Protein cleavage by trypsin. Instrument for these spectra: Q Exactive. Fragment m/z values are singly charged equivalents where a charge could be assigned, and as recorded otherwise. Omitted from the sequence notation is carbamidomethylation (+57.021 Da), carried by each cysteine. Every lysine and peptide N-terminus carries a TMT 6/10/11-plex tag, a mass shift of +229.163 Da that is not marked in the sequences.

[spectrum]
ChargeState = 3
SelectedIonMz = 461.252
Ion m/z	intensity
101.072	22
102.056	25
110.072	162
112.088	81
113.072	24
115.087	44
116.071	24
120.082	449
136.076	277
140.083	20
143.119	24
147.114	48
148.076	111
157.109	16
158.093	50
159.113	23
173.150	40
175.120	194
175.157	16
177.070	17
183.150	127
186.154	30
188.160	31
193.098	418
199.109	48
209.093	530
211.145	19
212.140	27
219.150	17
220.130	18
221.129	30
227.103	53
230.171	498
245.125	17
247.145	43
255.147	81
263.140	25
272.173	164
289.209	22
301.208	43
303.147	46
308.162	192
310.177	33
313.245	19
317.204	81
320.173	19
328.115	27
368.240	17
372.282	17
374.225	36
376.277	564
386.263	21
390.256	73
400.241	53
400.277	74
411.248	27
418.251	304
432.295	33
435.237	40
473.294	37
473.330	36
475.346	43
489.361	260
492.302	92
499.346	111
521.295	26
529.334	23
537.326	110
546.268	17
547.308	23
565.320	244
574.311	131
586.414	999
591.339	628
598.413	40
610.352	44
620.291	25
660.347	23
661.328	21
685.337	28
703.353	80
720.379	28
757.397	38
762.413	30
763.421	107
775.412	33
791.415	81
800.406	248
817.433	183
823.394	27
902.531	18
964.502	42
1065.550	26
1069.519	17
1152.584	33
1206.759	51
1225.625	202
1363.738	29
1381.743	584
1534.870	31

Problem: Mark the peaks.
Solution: y1 at 175.120; y2 at 272.173; y4 at 591.339; y5 at 720.379; y6 at 817.433; y7 at 964.502; y8 at 1065.550; b1 at 317.204; b2 at 418.251; b3 at 565.320; b5 at 791.415; y1-18 at 157.109; y1-17 at 158.093; y2-17 at 255.147; y3-17 at 411.248; y4-17 at 574.311; y5-17 at 703.353; y6-17 at 800.406; b2-18 at 400.241; b3-18 at 547.308; a1 at 289.209; a2 at 390.256; a3 at 537.326; a5 at 763.421; p at 1381.743; PEYR internal at 546.268; imm(E) at 102.056; imm(R-17) at 112.088; imm(F) at 120.082; imm(Y) at 136.076; tag ion at 230.171

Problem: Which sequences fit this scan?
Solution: STFPEYRPR (99%)

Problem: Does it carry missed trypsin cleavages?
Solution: No.